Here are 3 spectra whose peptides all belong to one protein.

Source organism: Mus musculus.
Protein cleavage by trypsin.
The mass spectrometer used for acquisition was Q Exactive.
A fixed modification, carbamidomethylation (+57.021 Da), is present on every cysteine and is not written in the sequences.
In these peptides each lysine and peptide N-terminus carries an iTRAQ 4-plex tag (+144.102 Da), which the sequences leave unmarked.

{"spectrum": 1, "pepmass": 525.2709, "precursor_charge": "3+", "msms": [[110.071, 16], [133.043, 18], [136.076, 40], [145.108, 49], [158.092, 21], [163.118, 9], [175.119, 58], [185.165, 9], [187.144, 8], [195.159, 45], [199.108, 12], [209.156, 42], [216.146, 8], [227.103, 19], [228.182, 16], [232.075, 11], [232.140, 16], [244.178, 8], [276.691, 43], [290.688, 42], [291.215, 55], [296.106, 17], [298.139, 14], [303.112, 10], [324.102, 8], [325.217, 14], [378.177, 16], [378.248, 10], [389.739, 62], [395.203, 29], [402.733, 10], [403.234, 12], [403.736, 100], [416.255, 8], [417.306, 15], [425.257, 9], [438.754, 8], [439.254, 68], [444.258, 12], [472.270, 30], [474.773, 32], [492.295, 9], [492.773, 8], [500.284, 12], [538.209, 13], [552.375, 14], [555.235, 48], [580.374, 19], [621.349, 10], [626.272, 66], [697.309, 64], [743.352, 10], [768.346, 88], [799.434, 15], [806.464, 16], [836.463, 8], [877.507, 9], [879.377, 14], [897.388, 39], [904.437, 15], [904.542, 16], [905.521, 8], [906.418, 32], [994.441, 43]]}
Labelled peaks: 175.12 = y1; 232.14 = y2; 395.20 = y3; 555.24 = y4; 626.27 = y5; 697.31 = y6; 768.35 = y7; 897.39 = y8; 994.44 = y9; 417.31 = b1; 209.16 = b1 2+; 580.37 = b2; 290.69 = b2 2+; 806.46 = b4; 403.74 = b4 2+; 877.51 = b5; 439.25 = b5 2+; 474.77 = b6 2+; 158.09 = y1-NH3; 378.18 = y3-NH3; 538.21 = y4-NH3; 879.38 = y8-H2O; 552.38 = a2; 199.11 = int. PE-CO; 227.10 = int. PE; 232.08 = int. AC; 296.11 = int. CY-CO; 298.14 = int. PEA; 303.11 = int. AAC; 324.10 = int. CY; 133.04 = imm(C(cam)); 136.08 = imm(Y); 145.11 = intact tag
Call: KYPEAAACYGR, probability 99%

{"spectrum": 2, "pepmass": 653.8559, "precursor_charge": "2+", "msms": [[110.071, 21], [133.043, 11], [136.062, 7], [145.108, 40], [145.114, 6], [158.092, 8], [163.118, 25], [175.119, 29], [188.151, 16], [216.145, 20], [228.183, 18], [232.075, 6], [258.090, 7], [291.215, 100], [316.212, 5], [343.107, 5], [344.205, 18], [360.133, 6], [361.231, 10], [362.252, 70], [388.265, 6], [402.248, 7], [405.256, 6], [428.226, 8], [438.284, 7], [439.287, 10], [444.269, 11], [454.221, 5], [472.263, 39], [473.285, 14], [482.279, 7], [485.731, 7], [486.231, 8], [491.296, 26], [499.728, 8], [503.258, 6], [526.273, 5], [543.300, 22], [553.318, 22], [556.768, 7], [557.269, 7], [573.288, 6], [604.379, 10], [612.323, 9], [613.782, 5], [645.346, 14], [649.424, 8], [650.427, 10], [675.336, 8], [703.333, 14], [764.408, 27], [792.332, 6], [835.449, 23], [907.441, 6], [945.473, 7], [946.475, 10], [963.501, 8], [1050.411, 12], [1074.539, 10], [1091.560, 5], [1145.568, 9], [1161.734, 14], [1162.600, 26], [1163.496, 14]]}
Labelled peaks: 291.22 = y1; 362.25 = y2; 491.30 = y3; 604.38 = y4; 764.41 = y5; 835.45 = y6; 963.50 = y7; 1091.56 = y8; 216.15 = b1; 344.21 = b2; 472.26 = b3; 543.30 = b4; 703.33 = b5; 473.29 = y3-H2O; 946.48 = y7-NH3; 1074.54 = y8-NH3; 526.27 = b4-NH3; 188.15 = a1; 316.21 = a2; 444.27 = a3; 675.34 = a5; 645.35 = precursor-NH3 2+; 232.08 = int. AC; 360.13 = int. QAC; 133.04 = imm(C(cam)); 145.11 = intact tag
Call: AQQACIEAK, probability 99%

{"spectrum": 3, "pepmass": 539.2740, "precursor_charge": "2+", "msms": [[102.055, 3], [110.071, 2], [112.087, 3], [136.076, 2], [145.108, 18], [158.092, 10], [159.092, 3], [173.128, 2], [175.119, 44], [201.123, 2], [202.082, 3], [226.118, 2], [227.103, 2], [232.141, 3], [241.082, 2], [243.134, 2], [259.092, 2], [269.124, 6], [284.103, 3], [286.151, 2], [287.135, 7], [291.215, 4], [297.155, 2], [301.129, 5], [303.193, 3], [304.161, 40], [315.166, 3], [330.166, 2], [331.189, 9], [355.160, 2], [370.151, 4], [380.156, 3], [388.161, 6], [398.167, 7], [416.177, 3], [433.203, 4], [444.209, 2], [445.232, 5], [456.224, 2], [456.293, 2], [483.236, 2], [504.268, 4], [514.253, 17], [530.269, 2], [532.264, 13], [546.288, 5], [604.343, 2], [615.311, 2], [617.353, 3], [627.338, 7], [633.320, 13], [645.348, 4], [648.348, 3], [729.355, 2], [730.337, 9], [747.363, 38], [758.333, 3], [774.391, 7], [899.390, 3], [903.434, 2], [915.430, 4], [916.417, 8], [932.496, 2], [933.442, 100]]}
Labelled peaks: 175.12 = y1; 304.16 = y2; 433.20 = y3; 546.29 = y4; 633.32 = y5; 747.36 = y6; 331.19 = b1; 445.23 = b2; 532.26 = b3; 645.35 = b4; 774.39 = b5; 903.43 = b6; 158.09 = y1-NH3; 286.15 = y2-H2O; 287.14 = y2-NH3; 416.18 = y3-NH3; 615.31 = y5-H2O; 729.36 = y6-H2O; 730.34 = y6-NH3; 514.25 = b3-H2O; 627.34 = b4-H2O; 303.19 = a1; 504.27 = a3; 617.35 = a4; 530.27 = precursor-H2O 2+; 173.13 = int. SI-CO; 201.12 = int. SI; 202.08 = int. NS; 241.08 = int. EE-H2O; 243.13 = int. IE; 259.09 = int. EE; 297.16 = int. NSI-H2O; 315.17 = int. NSI; 330.17 = int. SIE; 444.21 = int. NSIE; 102.06 = imm(E); 112.09 = imm(R-NH3); 159.09 = imm(W); 145.11 = intact tag
Call: WNSIEER, probability 99%

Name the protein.
E3 ubiquitin-protein ligase CHIP (Stub1, Q9WUD1).

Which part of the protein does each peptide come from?
KYPEAAACYGR (42-52), WNSIEER (148-154), AQQACIEAK (196-204).

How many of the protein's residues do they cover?
The sequence coverage is 27 of 304 residues, equal to 9%.